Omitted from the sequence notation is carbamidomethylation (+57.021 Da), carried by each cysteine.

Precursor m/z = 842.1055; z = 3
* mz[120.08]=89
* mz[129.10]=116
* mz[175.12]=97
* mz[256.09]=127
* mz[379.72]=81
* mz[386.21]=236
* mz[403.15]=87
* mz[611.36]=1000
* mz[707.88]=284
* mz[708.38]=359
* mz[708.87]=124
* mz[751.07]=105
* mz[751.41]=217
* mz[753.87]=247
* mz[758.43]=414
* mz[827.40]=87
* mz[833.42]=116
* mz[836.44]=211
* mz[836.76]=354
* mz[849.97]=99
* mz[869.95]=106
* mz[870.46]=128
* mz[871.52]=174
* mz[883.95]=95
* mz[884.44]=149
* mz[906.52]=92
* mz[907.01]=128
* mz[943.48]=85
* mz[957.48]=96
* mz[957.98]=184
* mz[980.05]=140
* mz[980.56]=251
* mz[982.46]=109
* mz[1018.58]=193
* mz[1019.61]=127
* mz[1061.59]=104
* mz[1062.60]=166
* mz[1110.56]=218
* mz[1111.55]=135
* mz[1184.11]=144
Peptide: GTDEYFIRKPPSDFLFPKPNR (99%)
Chemical formula: C118H174N30O32
Calculated mass: 2523.2910 Da
Precursor error: +1.4 ppm
Bonds covered: 13 of 20
Annotation: {"611.36": "y5", "758.43": "y6", "708.38": "y12²⁺+i", "836.76": "precursor-NH3³⁺+i", "707.88": "y12²⁺", "980.56": "y16²⁺+i", "753.87": "b13²⁺", "386.21": "y3", "1110.56": "b9", "751.41": "y18³⁺+i", "836.44": "precursor-NH3³⁺", "1018.58": "y8", "957.98": "b16²⁺+i", "871.52": "y7", "980.05": "y16²⁺", "256.09": "b3-H2O", "982.46": "b8", "751.07": "y18³⁺", "1061.59": "y17²⁺", "849.97": "y14²⁺", "175.12": "y1", "957.48": "b16²⁺", "883.95": "b15²⁺", "906.52": "y15²⁺", "120.08": "F immonium", "827.40": "b14²⁺", "403.15": "b4", "379.72": "y6²⁺"}

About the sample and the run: Recorded for this sample: run type: standard. MS/MS fragmentation: HCD. The sample consists of synthetic peptides.